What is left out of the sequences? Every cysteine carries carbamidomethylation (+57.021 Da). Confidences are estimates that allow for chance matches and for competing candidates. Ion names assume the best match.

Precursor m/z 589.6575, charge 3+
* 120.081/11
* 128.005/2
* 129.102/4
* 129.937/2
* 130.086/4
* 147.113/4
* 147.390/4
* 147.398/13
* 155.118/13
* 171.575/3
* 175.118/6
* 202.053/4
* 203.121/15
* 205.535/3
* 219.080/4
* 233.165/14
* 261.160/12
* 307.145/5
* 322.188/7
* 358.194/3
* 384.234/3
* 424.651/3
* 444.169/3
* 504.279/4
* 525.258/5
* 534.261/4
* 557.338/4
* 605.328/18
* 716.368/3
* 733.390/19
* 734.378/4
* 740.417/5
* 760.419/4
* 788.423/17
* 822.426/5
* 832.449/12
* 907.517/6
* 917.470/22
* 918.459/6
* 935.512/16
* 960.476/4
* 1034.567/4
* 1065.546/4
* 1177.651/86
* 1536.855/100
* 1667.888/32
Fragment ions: 175.118 (y1 +R), 504.279 (y4 +ELS), 605.328 (y5 +T), 733.390 (y6 +Q), 832.449 (y7 +V), 740.417 (y13++), 1536.855 (y14 +G), 1667.888 (y15 +M), 822.426 (b8), 935.512 (b9 +I), 1034.567 (b10 +V), 716.368 (y6-NH3), 358.194 (y6-H2O++), 760.419 (y14-NH3++), 788.423 (b15-NH3++), 203.121 (a2), 907.517 (a9)
Best match: VMGPRPPSIVQTELSR
Assignment confidence: 99%
PTMs: none; Chemical formula: C76H131N23O23S; Calculated monoisotopic mass: 1765.9509 Da; Precursor error: -0.1 ppm; Matched intensity: 51%; Bonds covered: 9 of 15; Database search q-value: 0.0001; Observed mass: 1765.951 Da; Order not shown by the fragments: P4-S8, E13-S15

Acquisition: Species listed for the study: Spodoptera frugiperda and Trichoplusia ni. Recorded for this sample: strain: High Five; material: cells; extract: tryptic peptides, high pH reversed-phase prefractionated; method: MaxQuant Andromeda peak list, HCD FTMS. Cleaved with trypsin. The software merged each recognised isotope cluster into one peak at charge 1.